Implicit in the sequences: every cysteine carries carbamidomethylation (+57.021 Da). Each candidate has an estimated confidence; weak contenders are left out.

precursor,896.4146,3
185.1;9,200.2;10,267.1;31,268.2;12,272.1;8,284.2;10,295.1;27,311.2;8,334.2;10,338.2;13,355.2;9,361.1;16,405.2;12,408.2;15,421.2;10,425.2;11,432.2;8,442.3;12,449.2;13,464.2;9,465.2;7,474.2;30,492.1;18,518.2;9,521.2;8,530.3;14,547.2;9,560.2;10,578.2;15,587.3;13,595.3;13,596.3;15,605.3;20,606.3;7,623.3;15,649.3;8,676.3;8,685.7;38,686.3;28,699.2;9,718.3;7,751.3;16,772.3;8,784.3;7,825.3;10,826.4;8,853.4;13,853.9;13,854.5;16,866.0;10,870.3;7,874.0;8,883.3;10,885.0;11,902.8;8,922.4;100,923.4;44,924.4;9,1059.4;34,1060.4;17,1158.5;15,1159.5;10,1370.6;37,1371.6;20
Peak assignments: y2 at 338.2, y4 at 596.3, y6 at 825.3, y7 at 922.4, y8 at 1059.4, y8^2 at 530.3, y9 at 1158.5, y11 at 1370.6, y11^2 at 685.7, y13^2 at 772.3, y14^2 at 853.9, y15^2 at 902.8, b2 at 295.1, b3 at 408.2, y3-H2O at 449.2, y4-H2O at 578.2, y8-H2O^2 at 521.2, b6-H2O at 649.3, a2 at 267.1, b8 or b16^2 at 883.3, y7 isotope at 923.4, y8 isotope at 1060.4, y9 isotope at 1159.5, y11 isotope at 1371.6
Putative peptide: FFLASTSEVYGDPDVHPQTEEYR [very high]
Mods: none
Calculated mass: 2686.2187 Da
Explained intensity: 53%
Protein match: UDP-glucuronate decarboxylase (Tery_2478, Q111Y7)
Taxon: Trichodesmium erythraeum
Neutral mass: 2686.222 Da
Residues whose order the peaks leave open: A4-E8, G11-D12, P13-D14, Q18-T19, Y22-R23

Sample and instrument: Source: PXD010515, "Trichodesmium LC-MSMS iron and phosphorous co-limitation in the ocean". The sample originates from Trichodesmium erythraeum IMS101. Recorded for this sample: strain: IMS101. Proteolytic enzyme: trypsin. Recorded on Orbitrap Fusion. MS2 resolution: low (0.5 m/z tolerance).